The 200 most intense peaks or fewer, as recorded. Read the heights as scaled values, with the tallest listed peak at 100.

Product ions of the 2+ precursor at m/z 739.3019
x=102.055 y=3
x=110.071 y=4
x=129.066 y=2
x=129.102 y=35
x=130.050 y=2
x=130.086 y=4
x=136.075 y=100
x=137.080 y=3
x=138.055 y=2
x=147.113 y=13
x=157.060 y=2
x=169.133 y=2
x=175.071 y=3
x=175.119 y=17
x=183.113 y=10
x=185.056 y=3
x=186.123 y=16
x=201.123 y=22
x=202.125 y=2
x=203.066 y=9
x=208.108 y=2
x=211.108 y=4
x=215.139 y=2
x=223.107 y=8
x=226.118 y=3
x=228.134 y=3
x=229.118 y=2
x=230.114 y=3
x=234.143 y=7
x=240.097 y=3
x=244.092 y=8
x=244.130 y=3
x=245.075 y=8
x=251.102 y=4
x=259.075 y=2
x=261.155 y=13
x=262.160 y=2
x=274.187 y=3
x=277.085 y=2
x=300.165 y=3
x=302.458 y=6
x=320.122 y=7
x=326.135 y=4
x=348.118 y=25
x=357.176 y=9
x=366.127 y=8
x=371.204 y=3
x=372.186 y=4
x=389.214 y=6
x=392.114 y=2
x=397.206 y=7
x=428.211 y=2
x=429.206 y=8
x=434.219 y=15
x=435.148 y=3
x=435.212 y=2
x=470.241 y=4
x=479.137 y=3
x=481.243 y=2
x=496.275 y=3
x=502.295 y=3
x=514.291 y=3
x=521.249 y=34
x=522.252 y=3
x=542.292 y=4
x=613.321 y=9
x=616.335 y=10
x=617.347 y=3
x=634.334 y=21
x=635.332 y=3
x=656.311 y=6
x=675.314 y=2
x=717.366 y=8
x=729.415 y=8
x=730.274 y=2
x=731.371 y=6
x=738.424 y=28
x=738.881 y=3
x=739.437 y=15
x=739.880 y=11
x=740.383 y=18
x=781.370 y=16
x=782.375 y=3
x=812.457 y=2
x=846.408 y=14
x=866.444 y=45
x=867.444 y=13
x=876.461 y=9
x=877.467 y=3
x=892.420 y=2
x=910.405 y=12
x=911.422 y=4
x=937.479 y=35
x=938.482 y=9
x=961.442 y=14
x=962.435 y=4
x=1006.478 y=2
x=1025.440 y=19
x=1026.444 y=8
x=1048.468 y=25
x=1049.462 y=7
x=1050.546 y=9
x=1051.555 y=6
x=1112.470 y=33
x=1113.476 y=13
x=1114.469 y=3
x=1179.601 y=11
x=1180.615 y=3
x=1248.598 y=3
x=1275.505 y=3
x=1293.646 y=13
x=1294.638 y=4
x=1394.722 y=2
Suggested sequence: DSYSDEM(ox)LSC(cam)VR
Probability correct: 99%
Molecular formula: C58H92N16O25S2
Intensity explained: 42%
Backbone bonds with an ion: 10 of 11
From protein: Uncharacterized protein (A0A7M7Q3P4)
Residues: 550-561
Protein's organism: Nasonia vitripennis
Stretches of unproven order: D1-S2
Peak annotations: 136.075 = Imm-Y | 521.249 = y4 | 1112.470 = y9 | 348.118 = b3-H2O | 1048.468 = y9-CH4SO | 634.334 = y5 | 1025.440 = y8 | 175.119 = y1 | 781.370 = y6 | 434.219 = y3 | 961.442 = y8-CH4SO | 846.408 = y7-CH4SO | 1113.476 = y9 iso1 | 910.405 = y7 | 203.066 = b2 | 1026.444 = y8 iso1 | 717.366 = y6-CH4SO | 366.127 = b3 | 1049.462 = y9-CH4SO iso1 | 435.148 = b4-H2O | 274.187 = y2 | 782.375 = y6 iso1 | 635.332 = y5 iso1 | 175.071 = a2 | 137.080 = Imm-Y iso1 | 185.056 = b2-H2O | 522.252 = y4 iso1 | 102.055 = Imm-E | 392.114 = internal DEM(ox)
Probably co-isolated: GKNELAPIC(cam)VYSK [z=2] - 147.113 = y1 | 186.123 = b2 | 234.143 = y2 | 300.165 = b3 | 397.206 = y3 | 429.206 = b4 | 496.275 = y4 | 542.292 = b5 | 656.311 = y5 | 866.444 = y7 | 937.479 = y8 | 1179.601 = y10 | 1293.646 = y11

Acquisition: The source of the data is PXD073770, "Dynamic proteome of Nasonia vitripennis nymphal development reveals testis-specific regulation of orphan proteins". Sample origin: Nasonia vitripennis. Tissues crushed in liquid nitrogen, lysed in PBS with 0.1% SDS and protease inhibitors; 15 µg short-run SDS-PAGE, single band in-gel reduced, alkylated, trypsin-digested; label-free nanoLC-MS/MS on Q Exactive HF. Cleaved with trypsin. Which instrument? Q Exactive HF.